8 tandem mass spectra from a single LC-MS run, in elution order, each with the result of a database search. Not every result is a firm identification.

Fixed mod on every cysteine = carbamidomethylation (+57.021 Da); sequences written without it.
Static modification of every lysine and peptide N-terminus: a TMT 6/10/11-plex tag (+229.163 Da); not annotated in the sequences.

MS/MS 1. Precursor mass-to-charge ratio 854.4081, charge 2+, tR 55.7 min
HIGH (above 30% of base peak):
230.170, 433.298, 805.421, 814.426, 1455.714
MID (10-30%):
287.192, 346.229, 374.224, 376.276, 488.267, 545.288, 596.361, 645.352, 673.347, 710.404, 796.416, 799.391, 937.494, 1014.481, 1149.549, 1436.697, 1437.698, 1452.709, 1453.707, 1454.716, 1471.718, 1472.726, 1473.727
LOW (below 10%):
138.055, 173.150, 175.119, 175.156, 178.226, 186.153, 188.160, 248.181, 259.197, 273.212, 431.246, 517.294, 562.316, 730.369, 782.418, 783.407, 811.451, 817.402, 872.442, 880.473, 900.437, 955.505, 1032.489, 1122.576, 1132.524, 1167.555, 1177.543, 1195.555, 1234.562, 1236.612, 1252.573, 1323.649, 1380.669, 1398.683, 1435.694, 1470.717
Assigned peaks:
y1: 376.276
y2: 433.298
y3: 596.361
y4: 710.404
y5: 811.451
b1: 287.192
b2: 374.224
b3: 431.246
b4: 488.267
b5: 545.288
b6: 673.347
b7: 730.369
y6-98: 880.473
y7-98: 937.494
y9-98: 1122.576
y11-98: 1236.612
y12-98: 1323.649
b8-98: 799.391
b9-98: 900.437
b10-98: 1014.481
b11-98: 1177.543
b12-98: 1234.562
a1: 259.197
a2: 346.229
a5: 517.294
a6: 645.352
precursor-98(2+): 805.421
cleaved tag: 230.170
Match: GSGGGQGS(ph)TNYGK
Confidence: 0.80
Competing matches: GSGGGQGST(ph)NYGK (prob. 0.15)
The doubt is over which residue is modified.
Neutral mass: 1706.802 Da

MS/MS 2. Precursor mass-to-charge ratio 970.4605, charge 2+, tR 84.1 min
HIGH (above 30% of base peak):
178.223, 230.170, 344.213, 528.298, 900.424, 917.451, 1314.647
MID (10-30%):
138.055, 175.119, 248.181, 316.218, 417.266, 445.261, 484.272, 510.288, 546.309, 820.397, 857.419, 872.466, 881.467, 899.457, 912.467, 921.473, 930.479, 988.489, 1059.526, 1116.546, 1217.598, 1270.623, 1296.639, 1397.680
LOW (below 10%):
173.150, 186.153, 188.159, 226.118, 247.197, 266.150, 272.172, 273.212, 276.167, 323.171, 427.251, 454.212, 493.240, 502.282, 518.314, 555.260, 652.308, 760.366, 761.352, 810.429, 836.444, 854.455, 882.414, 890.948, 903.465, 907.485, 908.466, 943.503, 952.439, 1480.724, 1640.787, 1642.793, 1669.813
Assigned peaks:
y1: 175.119
y2: 276.167
y6: 652.308
y8: 820.397
y9: 917.451
y10: 988.489
y11: 1059.526
y12: 1116.546
y14: 1314.647
b1: 344.213
b2: 445.261
b7: 952.439
y9-17: 900.424
y14-18: 1296.639
y15-98: 1397.680
b2-18: 427.251
b3-98: 528.298
b7-98: 854.455
a1: 316.218
a2: 417.266
precursor-98(2+): 921.473
int PAG: 226.118
int APP: 266.150
int PPAG: 323.171
int PPAGM: 454.212
int PPAGMT: 555.260
cleaved tag: 230.170
Match: NTT(ph)PTGAAPPAGMTSTR
Confidence: 0.95
Modifications: phosphorylation on T3
Neutral mass: 1938.906 Da

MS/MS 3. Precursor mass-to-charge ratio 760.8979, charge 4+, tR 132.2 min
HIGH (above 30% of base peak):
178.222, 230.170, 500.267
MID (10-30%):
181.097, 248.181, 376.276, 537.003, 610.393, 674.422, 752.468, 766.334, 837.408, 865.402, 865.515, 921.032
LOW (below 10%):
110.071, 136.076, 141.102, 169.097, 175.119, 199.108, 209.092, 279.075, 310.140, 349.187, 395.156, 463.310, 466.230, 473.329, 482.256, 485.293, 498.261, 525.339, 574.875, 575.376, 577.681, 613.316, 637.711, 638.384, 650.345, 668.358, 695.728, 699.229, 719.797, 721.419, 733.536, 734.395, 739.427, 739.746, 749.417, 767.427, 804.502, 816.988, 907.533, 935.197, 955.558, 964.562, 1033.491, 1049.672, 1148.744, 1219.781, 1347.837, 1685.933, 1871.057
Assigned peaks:
y1: 376.276
y2: 733.536
y5: 1049.672
y5(2+): 525.339
y6: 1148.744
y6(2+): 574.875
y7: 1219.781
y7(2+): 610.393
y8: 1347.837
y8(2+): 674.422
y10(2+): 752.468
y11(2+): 816.988
y12(2+): 865.515
b5: 766.334
b6: 865.402
b8: 1033.491
y14-98(2+): 955.558
b3-98: 500.267
b5-98: 668.358
b6-98: 767.427
a6: 837.408
cleaved tag: 230.170
Match: NSS(ph)PAVPAPT(ph)PEGVQAVNTTKK
Confidence: 0.80
Competing matches: NS(ph)SPAVPAPT(ph)PEGVQAVNTTKK (prob. 0.15)
The doubt is over which residue is modified.
Neutral mass: 3039.562 Da

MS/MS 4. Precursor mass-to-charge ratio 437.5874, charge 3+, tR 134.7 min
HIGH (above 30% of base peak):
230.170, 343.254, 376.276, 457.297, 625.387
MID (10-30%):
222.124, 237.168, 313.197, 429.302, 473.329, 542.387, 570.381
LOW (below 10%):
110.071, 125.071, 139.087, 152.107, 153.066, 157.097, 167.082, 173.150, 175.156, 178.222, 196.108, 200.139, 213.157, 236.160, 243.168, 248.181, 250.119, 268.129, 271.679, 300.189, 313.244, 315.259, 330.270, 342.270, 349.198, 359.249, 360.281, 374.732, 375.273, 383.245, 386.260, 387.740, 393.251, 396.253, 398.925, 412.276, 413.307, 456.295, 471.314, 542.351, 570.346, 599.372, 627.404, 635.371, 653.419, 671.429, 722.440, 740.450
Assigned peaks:
y1: 376.276
y2: 473.329
y2(2+): 237.168
b1: 343.254
b2: 457.297
b3: 570.381
b4: 671.429
y1-17: 359.249
y3-98: 542.351
y3-98(2+): 271.679
b4-18: 653.419
b5-98: 740.450
a1: 315.259
a2: 429.302
a3: 542.387
cleaved tag: 230.170
Match: LNLTS(ph)PK
Confidence: 0.99
Modifications: phosphorylation on S5
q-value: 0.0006
Neutral mass: 1309.740 Da

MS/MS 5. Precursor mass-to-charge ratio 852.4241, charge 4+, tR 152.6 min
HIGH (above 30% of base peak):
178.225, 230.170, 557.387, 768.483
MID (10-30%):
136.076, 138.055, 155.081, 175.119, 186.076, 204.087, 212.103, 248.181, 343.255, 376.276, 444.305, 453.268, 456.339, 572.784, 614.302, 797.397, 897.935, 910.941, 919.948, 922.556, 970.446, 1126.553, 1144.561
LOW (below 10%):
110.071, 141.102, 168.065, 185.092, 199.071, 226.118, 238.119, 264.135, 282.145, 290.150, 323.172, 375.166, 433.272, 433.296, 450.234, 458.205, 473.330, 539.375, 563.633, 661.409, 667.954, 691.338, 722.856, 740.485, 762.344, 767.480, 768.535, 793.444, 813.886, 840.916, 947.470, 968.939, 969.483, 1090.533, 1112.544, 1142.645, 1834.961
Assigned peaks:
y1: 175.119
y3: 444.305
y9: 1144.561
y9(2+): 572.784
y12(2+): 762.344
y17(2+): 968.939
b1: 343.255
b2: 456.339
b3: 557.387
b5: 768.483
b7: 922.556
b9: 1142.645
y9-18: 1126.553
y10-98(2+): 614.302
y14-98(2+): 797.397
y15-98(2+): 840.916
y17-98(2+): 919.948
y18-98(2+): 969.483
y21-98(2+): 1112.544
b3-18: 539.375
a5: 740.485
int PG: 155.081
int SP: 185.092
int PN: 212.103
int PGYG: 375.166
Y immonium: 136.076
cleaved tag: 230.170
Match: LLTPNPGYGTQVGTSPAPTT(ph)PTEEEDLRR
Confidence: 0.98
Modifications: phosphorylation on T20
Neutral mass: 3405.667 Da

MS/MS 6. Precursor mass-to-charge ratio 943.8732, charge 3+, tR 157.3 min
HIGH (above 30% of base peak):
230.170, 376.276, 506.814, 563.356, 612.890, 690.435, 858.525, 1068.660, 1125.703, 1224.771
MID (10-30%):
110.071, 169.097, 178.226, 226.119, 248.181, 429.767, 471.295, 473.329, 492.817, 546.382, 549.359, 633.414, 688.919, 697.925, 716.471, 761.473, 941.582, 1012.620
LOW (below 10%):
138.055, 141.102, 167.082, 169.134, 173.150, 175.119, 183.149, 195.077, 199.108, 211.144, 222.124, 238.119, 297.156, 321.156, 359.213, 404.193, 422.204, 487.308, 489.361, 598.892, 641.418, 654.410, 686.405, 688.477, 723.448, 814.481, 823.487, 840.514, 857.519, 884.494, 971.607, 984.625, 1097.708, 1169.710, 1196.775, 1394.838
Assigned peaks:
y1: 376.276
y2: 489.361
y3: 546.382
y4: 633.414
y5: 690.435
y6: 761.473
y7: 858.525
y7(2+): 429.767
y8: 971.607
y9: 1068.660
y10: 1169.710
b1: 359.213
b2: 716.471
b4: 941.582
b4(2+): 471.295
b5: 1012.620
b5(2+): 506.814
b6: 1125.703
b6(2+): 563.356
b7: 1224.771
b7(2+): 612.890
y7-18: 840.514
b8-18(2+): 654.410
b9-98: 1394.838
b9-98(2+): 697.925
a2: 688.477
a5: 984.625
a6: 1097.708
a7: 1196.775
int PA-28: 141.102
int PA: 169.097
int PL-28: 183.149
int TP: 199.108
int PL: 211.144
int PQ: 226.119
int PQA: 297.156
cleaved tag: 230.170
Match: EKPQALVTS(ph)PATPLPAGSGIK
Confidence: 0.50
Competing matches: EKPQALVT(ph)SPATPLPAGSGIK (prob. 0.50)
The doubt is over which residue is modified.
Neutral mass: 2828.598 Da

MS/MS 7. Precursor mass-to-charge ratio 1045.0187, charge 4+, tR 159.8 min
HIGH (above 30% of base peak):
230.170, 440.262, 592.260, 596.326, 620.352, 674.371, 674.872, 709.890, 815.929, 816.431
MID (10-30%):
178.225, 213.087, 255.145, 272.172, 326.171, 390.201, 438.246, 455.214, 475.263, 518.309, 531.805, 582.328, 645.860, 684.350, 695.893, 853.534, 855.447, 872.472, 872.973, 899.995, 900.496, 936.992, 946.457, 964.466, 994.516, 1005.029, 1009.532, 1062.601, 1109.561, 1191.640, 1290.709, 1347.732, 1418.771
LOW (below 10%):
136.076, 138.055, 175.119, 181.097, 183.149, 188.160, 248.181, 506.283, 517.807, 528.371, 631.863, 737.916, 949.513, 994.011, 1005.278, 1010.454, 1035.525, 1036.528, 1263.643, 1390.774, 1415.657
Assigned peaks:
y1: 175.119
y2: 272.172
y4: 440.262
y6: 684.350
b1: 390.201
b3: 592.260
b4: 949.513
b4(2+): 475.263
b5: 1062.601
b5(2+): 531.805
b6: 1191.640
b6(2+): 596.326
b7: 1290.709
b7(2+): 645.860
b8: 1347.732
b8(2+): 674.371
b9: 1418.771
b9(2+): 709.890
b11(2+): 815.929
b12(2+): 872.472
b13(2+): 936.992
b14(2+): 994.011
y2-17: 255.145
y6-64: 620.352
y9-98: 1010.454
b15-18(2+): 1035.525
a9: 1390.774
int PD: 213.087
int PDL: 326.171
int PDLE: 455.214
int VAK: 528.371
int PIDVAK: 853.534
cleaved tag: 230.170
b8(2+) M+1: 674.872
b11(2+) M+1: 816.431
b12(2+) M+1: 872.973
b14(2+) M+1: 994.516
Match: CSDKIEVGAPDLENTEPIDVAKPCS(ph)PM(ox)PAPR
Confidence: 0.98
Modifications: phosphorylation on S25 and oxidation on M27
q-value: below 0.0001
Neutral mass: 4176.046 Da

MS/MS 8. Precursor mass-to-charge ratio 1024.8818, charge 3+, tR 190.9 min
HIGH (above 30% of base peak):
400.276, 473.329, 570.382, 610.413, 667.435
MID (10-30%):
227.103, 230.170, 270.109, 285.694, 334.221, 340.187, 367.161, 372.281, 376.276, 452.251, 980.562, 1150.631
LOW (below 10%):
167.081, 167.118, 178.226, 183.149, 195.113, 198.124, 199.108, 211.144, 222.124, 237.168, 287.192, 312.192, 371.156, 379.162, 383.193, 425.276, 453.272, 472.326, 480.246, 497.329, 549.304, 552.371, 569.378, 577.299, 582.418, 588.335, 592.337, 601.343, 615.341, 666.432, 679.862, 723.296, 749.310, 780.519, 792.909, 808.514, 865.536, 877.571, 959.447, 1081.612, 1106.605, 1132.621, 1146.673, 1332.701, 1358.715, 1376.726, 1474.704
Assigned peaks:
y1: 376.276
y2: 473.329
y2(2+): 237.168
y3: 570.382
y3(2+): 285.694
y4: 667.435
y4(2+): 334.221
y5: 780.519
y6: 877.571
y9: 1146.673
b1: 287.192
b2: 400.276
b3: 497.329
b4: 610.413
b6: 808.514
b7: 865.536
b8: 980.562
b9: 1081.612
b12: 1474.704
y3-18: 552.371
b10-98: 1150.631
b12-98: 1376.726
a2: 372.281
a4: 582.418
int PP-28: 167.118
int IP-28: 183.149
int PP: 195.113
int PT: 199.108
int IP: 211.144
int PE: 227.103
int PGD: 270.109
int LPT: 312.192
int PEL: 340.187
int PGDP: 367.161
int PTGD: 371.156
int LPGD: 383.193
int PELL: 453.272
int PGDPL: 480.246
int PGDPLP: 577.299
cleaved tag: 230.170
Match: GIPLPTGDTS(ph)PEPELLPGDPLPPPK
Confidence: 0.98
Modifications: phosphorylation on S10
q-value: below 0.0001
Neutral mass: 3071.624 Da

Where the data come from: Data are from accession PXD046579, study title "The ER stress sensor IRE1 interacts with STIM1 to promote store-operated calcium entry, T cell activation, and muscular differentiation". Source species: Mus musculus. Experimental condition: strain: mouse embryonic fibroblasts; material: cells; medium: 25 mM glucose medium; extract: Fe-NTA phosphopeptide enrichment; mixed genotypes: IRE1 knockout and IRE1 knockout with IRE1-HA re-expression. enzyme=trypsin. The mass spectrometer used was Orbitrap Fusion Lumos, with HCD as the fragmentation method.